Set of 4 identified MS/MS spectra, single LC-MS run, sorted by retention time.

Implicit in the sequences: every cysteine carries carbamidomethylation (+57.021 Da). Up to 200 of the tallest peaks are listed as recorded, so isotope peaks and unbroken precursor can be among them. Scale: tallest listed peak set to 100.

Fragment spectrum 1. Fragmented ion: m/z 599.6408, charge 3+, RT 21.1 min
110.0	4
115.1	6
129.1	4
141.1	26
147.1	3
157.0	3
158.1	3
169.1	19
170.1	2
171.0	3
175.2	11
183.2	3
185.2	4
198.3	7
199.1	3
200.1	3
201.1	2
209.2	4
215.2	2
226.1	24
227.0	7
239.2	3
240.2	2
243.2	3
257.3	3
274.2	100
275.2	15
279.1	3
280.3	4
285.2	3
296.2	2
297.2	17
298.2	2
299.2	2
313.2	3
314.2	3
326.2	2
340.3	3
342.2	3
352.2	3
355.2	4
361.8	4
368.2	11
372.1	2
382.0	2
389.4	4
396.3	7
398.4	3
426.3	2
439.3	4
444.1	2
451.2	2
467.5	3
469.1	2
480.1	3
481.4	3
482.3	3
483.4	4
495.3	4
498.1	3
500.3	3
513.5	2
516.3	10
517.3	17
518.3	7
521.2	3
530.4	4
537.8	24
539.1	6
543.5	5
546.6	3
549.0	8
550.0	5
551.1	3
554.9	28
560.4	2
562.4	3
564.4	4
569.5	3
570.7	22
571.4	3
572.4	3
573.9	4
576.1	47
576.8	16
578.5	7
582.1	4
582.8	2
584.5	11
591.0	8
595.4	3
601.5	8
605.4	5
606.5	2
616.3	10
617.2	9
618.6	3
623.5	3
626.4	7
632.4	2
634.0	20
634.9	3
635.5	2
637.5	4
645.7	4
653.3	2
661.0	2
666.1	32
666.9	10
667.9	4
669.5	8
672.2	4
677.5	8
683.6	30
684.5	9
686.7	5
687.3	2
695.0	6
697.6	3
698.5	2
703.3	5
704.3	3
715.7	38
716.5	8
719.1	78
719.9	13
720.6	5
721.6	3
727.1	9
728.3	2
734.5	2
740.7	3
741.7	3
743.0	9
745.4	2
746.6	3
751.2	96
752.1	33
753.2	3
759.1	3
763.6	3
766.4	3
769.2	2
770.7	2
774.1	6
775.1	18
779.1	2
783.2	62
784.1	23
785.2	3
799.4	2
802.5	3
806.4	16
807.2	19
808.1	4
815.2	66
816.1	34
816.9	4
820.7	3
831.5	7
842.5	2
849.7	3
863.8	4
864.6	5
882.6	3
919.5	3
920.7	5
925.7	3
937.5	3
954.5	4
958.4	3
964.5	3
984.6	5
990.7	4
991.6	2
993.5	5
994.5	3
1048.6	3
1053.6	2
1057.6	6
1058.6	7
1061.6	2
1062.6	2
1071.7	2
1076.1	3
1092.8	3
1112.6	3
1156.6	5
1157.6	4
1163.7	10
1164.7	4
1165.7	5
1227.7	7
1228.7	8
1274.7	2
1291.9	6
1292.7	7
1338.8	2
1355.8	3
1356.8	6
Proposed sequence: APQAVVRPQM(ox)ADQDVR
Assignment confidence: almost certain
Formula: C74H125N25O25S; Backbone bonds with an ion: 11 of 15; Source protein: Uncharacterized protein (TGME49_220370, S8F8Q9)
Fragment annotation:
- y2, 274.2
- y13++, 751.2
- y14++, 815.2
- y15+++, 576.1
- y12++, 715.7
- y11++, 666.1
- a2, 141.1
- b2, 169.1
- y4, 517.3
- b3, 297.2
- b4, 368.2
- y1, 175.2
- y10++, 616.3
- y4 M+1, 518.3
- y6, 703.3
- b11, 1165.7
- y6 M+1, 704.3

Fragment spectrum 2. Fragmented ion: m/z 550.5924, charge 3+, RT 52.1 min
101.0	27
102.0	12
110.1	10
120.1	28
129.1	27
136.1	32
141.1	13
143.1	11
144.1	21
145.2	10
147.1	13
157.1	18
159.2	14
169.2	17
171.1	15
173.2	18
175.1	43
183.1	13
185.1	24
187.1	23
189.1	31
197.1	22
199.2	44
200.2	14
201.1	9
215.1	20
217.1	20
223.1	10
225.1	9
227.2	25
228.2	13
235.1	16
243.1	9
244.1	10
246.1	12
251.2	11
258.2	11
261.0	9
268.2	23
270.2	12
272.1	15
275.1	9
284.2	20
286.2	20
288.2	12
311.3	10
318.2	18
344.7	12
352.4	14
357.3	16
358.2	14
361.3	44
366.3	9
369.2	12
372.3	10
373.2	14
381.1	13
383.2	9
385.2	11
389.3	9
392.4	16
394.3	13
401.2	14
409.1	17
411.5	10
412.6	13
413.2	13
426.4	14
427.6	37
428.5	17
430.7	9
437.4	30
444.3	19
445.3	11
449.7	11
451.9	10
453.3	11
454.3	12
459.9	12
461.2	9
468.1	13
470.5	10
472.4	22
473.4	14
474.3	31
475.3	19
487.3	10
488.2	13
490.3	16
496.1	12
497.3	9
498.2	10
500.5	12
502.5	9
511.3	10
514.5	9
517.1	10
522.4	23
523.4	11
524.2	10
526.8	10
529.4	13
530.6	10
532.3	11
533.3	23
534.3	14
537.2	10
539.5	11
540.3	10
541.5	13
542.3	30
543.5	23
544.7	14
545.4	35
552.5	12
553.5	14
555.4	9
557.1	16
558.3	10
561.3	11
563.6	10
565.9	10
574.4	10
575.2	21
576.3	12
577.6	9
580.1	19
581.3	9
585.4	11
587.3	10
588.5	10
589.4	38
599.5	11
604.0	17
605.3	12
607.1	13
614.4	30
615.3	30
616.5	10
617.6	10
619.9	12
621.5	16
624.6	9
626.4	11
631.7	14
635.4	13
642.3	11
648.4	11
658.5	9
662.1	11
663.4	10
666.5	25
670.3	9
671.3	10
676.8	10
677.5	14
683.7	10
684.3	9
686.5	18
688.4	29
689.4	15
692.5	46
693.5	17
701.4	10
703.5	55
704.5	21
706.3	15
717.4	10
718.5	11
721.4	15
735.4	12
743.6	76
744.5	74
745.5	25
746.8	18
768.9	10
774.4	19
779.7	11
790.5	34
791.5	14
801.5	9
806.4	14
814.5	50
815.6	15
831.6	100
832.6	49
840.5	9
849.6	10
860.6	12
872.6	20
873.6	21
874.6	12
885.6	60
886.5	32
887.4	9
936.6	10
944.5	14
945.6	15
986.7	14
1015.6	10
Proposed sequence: DTSDDATLGANDISVR
Assignment confidence: almost certain
Formula: C65H108N20O30; Backbone bonds with an ion: 11 of 15; Source protein: Uncharacterized protein (TGME49_227000, S8F125)
Fragment annotation:
- y8, 831.6
- y6, 703.5
- y8 M+1, 832.6
- y3, 361.3
- y1, 175.1
- y5, 589.4
- a2, 189.1
- y4, 474.3
- y6 M+1, 704.5
- b2, 217.1
- y7, 774.4
- b7, 706.3
- y9, 944.5
- b6, 605.3
- y12++, 616.5

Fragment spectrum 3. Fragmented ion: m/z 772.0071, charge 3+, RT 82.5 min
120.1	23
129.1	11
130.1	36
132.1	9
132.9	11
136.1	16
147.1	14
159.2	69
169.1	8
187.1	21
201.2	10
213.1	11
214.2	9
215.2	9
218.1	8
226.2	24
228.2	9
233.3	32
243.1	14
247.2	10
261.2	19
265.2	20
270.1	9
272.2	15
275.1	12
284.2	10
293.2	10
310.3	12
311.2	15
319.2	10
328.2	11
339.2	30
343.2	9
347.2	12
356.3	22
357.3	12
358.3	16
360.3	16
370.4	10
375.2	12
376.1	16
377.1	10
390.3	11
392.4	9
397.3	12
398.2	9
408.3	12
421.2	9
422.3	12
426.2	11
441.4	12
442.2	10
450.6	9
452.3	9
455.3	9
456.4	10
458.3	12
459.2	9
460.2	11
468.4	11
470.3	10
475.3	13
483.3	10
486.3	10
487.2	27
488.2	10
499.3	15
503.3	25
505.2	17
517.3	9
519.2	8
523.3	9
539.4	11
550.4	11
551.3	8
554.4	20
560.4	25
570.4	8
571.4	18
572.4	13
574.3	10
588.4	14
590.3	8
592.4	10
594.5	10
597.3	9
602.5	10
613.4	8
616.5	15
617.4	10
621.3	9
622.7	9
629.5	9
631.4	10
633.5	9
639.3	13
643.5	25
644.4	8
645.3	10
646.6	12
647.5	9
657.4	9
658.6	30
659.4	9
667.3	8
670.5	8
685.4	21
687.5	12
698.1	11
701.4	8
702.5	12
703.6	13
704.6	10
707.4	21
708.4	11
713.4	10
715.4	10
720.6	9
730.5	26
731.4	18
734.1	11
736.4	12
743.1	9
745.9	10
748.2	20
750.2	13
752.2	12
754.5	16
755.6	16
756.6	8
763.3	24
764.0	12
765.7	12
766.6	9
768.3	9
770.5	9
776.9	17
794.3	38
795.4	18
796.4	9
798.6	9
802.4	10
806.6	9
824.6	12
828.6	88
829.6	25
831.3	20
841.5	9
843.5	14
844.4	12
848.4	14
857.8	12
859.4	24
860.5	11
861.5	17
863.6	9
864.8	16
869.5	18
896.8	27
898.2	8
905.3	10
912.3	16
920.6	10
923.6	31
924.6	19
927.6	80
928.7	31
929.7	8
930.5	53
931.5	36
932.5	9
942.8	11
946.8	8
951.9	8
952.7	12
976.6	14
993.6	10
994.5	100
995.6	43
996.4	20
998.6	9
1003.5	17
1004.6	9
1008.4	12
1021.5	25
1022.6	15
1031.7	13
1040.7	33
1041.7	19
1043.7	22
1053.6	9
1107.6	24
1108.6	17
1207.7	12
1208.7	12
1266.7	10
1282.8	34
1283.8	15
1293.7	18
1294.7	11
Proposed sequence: EYTEPQLCWIAESM(ox)YSYK
Assignment confidence: almost certain
Formula: C104H148N22O34S2; Backbone bonds with an ion: 12 of 17; Source protein: Uncharacterized protein (TGME49_314080, A0A125YNQ9)
Fragment annotation:
- y8, 994.5
- imm(W), 159.2
- y8 M+1, 995.6
- y6, 794.3
- y7, 923.6
- b8, 1021.5
- y4, 560.4
- y9, 1107.6
- y5, 707.4
- y9++, 554.4
- y7 M+1, 924.6
- y10, 1293.7
- y6 M+1, 795.4
- y9 M+1, 1108.6
- b7, 861.5
- imm(Y), 136.1
- b8 M+1, 1022.6
- y1, 147.1
- y3, 397.3
- y2, 310.3
- y5 M+1, 708.4
- y10 M+1, 1294.7
- b4, 523.3

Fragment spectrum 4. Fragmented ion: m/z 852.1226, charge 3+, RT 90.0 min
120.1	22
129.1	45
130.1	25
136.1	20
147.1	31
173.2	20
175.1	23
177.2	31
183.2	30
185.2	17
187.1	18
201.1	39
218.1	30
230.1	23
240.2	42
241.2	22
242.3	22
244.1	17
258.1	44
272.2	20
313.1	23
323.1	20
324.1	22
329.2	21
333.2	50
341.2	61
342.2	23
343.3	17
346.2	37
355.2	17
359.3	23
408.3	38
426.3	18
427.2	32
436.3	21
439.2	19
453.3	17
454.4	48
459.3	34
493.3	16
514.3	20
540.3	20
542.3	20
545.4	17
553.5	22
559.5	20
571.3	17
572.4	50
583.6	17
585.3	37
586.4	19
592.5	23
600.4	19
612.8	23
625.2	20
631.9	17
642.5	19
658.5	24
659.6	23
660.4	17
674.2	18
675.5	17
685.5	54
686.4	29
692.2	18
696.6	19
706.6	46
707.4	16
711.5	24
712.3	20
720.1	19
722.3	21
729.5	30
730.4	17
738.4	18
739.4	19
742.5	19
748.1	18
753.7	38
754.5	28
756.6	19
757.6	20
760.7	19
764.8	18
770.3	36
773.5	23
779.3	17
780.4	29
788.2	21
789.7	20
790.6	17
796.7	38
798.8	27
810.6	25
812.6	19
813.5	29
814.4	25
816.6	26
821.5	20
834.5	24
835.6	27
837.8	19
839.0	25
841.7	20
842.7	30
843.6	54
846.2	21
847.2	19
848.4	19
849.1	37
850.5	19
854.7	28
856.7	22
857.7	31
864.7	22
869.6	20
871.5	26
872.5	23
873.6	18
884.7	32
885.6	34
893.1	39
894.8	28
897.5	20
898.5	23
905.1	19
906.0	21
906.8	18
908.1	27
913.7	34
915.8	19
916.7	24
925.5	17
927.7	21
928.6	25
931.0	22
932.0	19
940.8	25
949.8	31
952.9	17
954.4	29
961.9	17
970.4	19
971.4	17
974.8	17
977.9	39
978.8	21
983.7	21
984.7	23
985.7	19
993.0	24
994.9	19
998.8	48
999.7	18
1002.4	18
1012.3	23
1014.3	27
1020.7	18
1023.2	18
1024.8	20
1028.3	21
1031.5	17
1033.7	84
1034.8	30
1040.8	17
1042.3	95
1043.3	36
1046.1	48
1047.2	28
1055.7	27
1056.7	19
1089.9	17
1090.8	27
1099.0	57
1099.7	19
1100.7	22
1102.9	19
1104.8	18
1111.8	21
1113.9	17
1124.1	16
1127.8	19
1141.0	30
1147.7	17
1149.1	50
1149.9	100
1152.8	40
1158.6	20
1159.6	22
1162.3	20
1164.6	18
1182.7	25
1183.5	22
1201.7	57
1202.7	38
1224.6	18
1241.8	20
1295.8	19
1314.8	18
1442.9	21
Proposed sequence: EQTIQELRDSLNENAQLLLQAK
Assignment confidence: almost certain
Formula: C108H184N32O39; Backbone bonds with an ion: 16 of 21; Source protein: PH domain-containing protein (TGME49_208340, S8GKP6)
Fragment annotation:
- y18++, 1042.3
- b3-H2O, 341.2
- y19++, 1099.0
- y6, 685.5
- y20++, 1149.1
- y5, 572.4
- y9, 998.8
- b2, 258.1
- y17++, 977.9
- y3, 346.2
- y16++, 913.7
- y4, 459.3
- y8, 884.7
- y1, 147.1
- y2, 218.1
- y6 M+1, 686.4
- y7, 813.5
- b15++, 871.5
- b3, 359.3
- y3-NH3, 329.2
- y11, 1241.8
- b5, 600.4
- y10, 1127.8
- y9 M+1, 999.7

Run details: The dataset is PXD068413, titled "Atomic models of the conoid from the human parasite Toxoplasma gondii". Species sampled: Toxoplasma gondii. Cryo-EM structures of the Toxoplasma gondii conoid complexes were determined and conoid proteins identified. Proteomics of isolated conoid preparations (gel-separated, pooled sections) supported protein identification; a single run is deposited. The protease here was trypsin. The instrument was Orbitrap Eclipse. Fragments were measured at unit resolution, so match them within 0.5 m/z.